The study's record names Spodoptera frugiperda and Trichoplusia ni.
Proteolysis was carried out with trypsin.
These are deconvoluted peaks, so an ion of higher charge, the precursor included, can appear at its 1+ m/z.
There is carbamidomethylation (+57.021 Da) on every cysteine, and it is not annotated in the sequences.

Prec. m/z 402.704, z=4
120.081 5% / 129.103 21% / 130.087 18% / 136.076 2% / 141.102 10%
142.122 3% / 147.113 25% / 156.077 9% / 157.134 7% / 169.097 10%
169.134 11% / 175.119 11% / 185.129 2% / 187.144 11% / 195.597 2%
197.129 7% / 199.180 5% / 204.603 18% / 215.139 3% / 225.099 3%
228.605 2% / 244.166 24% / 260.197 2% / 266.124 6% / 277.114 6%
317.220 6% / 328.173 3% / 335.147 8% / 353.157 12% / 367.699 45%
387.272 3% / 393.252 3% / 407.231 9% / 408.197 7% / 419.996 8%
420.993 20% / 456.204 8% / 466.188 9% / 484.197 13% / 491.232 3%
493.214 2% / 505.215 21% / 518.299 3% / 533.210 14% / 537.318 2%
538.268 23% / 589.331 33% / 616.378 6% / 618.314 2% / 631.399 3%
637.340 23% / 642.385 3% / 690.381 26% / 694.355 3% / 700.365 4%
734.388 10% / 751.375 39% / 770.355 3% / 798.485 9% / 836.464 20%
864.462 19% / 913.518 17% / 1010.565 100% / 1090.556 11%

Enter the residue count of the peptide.
Its length is 15 residues.

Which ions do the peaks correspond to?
{"129.103": "y1-H2O", "130.087": "y1-NH3", "147.113": "y1", "260.197": "y2", "266.124": "b3", "317.220": "y3", "335.147": "b4-H2O", "353.157": "b4", "456.204": "a5", "466.188": "b5-H2O", "484.197": "b5", "642.385": "y6", "694.355": "internal-PDRPVE", "798.485": "y7", "913.518": "y8", "1010.565": "y9"}

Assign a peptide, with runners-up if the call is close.
GAHSMNPDRPVEGLK
P(correct): 99%

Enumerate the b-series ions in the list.
b3, b4 and b5.

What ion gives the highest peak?
At m/z 1010.565: y9, corresponding to the last 9 residues (PDRPVEGLK), charge 1+.

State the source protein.
Nucleolar GTP-binding protein 2 (LOC113501444, A0A7E5WCK4, Trichoplusia ni), residues 19 to 33.

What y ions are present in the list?
y1, y2, y3, y6, y7, y8 and y9.